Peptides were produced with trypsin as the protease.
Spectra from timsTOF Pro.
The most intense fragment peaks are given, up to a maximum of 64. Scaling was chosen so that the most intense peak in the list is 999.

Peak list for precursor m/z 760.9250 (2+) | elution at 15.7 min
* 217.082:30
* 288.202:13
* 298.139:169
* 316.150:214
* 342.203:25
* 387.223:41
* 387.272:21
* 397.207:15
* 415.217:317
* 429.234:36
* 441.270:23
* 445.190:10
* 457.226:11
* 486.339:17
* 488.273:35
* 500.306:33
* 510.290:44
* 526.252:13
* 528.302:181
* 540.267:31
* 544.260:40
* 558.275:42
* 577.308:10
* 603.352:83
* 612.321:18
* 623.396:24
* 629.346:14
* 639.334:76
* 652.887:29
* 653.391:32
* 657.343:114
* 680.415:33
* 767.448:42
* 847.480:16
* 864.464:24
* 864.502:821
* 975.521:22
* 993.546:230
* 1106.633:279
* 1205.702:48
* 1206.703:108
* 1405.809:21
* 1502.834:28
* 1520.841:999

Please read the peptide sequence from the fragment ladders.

The precursor's neutral mass is 1519.835 Da, given m/z 760.9250 and charge 2+.

Series: y; read from: C-terminus; start: water plus a proton (19.018):
y2 288.202: +269.184 = a gap, perhaps L/I + R
y3 387.272: +99.070 = V
y4 486.339: +99.067 = V
y5 623.396: +137.057 = H
y6 680.415: +57.019 = G
y7 767.448: +87.033 = S
y8 864.502: +97.054 = P
y9 993.546: +129.044 = E
y10 1106.633: +113.087 = L/I
y11 1205.702: +99.069 = V
y13 1405.809: +200.107 = a gap, perhaps L/I + S, or T + V
From the end of the y ladder to the whole peptide (MH+): 115.03 = D

Here is the b series, read from the N-terminus and starting from a proton (1.007):
b2 217.082: +216.075 = a gap, perhaps D + T, or E + S
b3 316.150: +99.068 = V
b4 415.217: +99.067 = V
b5 528.302: +113.085 = L/I
b6 657.343: +129.041 = E

From b 217.082, y 1405.809 and the neutral mass: 101.04 = T

Sequence with mass gaps: DTVVLEPSGHVV[269.184 Da]. L stands for leucine or isoleucine, which have the same mass.

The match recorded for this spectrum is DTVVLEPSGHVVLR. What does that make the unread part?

- LR: calculated 269.185, observed 269.184
Its calculated mass is 1519.836 Da, and the precursor gives 1519.835.

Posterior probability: 0.99
Annotated peaks: y2 at 288.20, y3 at 387.27, y4 at 486.34, y5 at 623.40, y6 at 680.42, y7 at 767.45, y8 at 864.50, y9 at 993.55, y10 at 1106.63, y11 at 1205.70, y11^2 at 603.35, y12^2 at 652.89, y13 at 1405.81, b2 at 217.08, b3 at 316.15, b4 at 415.22, b5 at 528.30, b6 at 657.34, y8-NH3 at 847.48, y9-H2O^2 at 488.27, b3-H2O at 298.14, b4-H2O at 397.21, b5-H2O at 510.29, b6-H2O at 639.33, a4 at 387.22, a5 at 500.31, a6 at 629.35, parent at 1520.84, int(VLE) at 342.20, int(VVLE) at 441.27, int(PSGHVV) at 577.31, y12^2 iso1 at 653.39